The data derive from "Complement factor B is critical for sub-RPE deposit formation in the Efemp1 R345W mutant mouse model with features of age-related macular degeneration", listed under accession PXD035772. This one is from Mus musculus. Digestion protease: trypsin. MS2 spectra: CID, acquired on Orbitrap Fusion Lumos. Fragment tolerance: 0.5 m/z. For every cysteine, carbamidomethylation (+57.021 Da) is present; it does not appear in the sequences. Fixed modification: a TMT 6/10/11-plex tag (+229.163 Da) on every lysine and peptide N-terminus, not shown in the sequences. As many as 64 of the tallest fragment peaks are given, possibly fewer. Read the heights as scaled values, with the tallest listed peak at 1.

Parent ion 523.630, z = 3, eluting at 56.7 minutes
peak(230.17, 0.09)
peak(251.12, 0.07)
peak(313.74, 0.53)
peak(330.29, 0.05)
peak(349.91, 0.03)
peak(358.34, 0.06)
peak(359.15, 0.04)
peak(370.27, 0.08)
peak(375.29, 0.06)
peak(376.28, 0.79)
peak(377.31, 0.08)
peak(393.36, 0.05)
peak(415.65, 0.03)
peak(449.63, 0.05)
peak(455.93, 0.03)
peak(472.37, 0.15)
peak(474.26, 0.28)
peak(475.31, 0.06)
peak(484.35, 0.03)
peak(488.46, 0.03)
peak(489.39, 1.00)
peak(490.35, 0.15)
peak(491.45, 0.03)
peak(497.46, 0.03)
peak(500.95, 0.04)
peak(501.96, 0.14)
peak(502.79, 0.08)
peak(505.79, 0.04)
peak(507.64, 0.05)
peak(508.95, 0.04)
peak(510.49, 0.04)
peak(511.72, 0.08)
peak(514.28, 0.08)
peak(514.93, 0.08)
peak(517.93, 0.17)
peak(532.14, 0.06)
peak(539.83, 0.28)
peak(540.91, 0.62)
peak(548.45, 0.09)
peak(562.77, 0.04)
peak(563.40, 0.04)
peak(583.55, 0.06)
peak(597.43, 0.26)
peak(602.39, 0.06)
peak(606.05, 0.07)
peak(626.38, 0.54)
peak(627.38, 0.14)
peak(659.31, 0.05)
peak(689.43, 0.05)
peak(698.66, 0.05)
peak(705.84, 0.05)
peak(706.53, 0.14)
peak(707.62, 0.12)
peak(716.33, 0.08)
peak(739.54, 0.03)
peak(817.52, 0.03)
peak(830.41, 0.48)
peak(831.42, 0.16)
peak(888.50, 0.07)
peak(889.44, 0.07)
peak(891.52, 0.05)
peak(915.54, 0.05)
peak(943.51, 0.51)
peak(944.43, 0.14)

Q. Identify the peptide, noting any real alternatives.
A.
* EDQGGNIHLK, 0.99

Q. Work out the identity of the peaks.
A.
- 376.28: y1
- 489.39: y2
- 626.38: y3
- 313.74: y3++
- 739.54: y4
- 370.27: y4++
- 455.93: y6++
- 484.35: y7++
- 548.45: y8++
- 606.05: y9++
- 474.26: b2
- 602.39: b3
- 659.31: b4
- 716.33: b5
- 830.41: b6
- 943.51: b7
- 540.91: b8++
- 597.43: b9++
- 472.37: b7++ or y2-NH3
- 517.93: p-H2O+++
- 377.31: y1 iso1
- 475.31: b2 iso1
- 490.35: y2 iso1
- 627.38: y3 iso1
- 831.42: b6 iso1
- 944.43: b7 iso1

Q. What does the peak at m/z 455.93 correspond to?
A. The signal at m/z 455.93 is annotated y6++: the last 6 residues (GNIHLK), charge 2+.